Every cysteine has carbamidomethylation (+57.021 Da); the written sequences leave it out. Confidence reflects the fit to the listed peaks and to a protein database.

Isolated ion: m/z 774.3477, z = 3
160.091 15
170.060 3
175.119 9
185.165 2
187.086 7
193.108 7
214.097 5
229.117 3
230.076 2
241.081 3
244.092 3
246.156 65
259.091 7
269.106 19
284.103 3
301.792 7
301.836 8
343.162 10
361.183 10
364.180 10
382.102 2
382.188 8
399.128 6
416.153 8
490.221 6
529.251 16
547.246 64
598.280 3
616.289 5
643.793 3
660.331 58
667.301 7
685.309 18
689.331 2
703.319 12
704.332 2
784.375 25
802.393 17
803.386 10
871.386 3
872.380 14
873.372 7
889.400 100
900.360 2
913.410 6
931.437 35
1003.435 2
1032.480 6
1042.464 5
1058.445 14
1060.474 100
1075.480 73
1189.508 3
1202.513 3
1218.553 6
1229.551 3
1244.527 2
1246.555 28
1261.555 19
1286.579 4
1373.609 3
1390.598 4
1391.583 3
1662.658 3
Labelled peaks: {"y1": 175.12, "int. VE": 229.12, "int. ND": 230.08, "int. EE-H2O": 241.08, "y2": 246.16, "int. EE": 259.09, "b2": 269.11, "b6-H2O^2": 343.16, "y3": 361.18, "b3-H2O": 364.18, "b3": 382.19, "int. WND": 416.15, "y4": 490.22, "y5": 547.25, "b5-H2O": 598.28, "b5": 616.29, "y6": 660.33, "b6-H2O": 685.31, "b6": 703.32, "b7-H2O": 784.38, "b7": 802.39, "y8-H2O": 871.39, "y8-NH3": 872.38, "y8": 889.40, "b8": 931.44, "a9": 1032.48, "b9-H2O": 1042.46, "y9-NH3": 1058.45, "b9": 1060.47, "y9": 1075.48, "a10": 1218.55, "y10-NH3": 1244.53, "b10": 1246.56, "y10": 1261.56, "y11": 1390.60}
Putative IDs:
- HMLFSSVEEWWNDLGEDAR - 0.99
Theoretical neutral mass: 2320.0219 Da
Precursor error: -0.3 ppm
Matched intensity: 84%
Backbone bonds with an ion: 15 of 18
From protein: Uncharacterized protein (SMACR_02856, A0A8S8ZPR3)
Residues: 530-548

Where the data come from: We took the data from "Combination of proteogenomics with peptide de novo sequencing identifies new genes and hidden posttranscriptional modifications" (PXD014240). This one is from Sordaria macrospora. Sample details: strain: R19027 (wild type); genotype: wild type; genome: PRJNA391581; material: mycelium; time: 7 days; medium: BMM liquid medium; method: trypsin digestion, pH 8. The protease here was trypsin.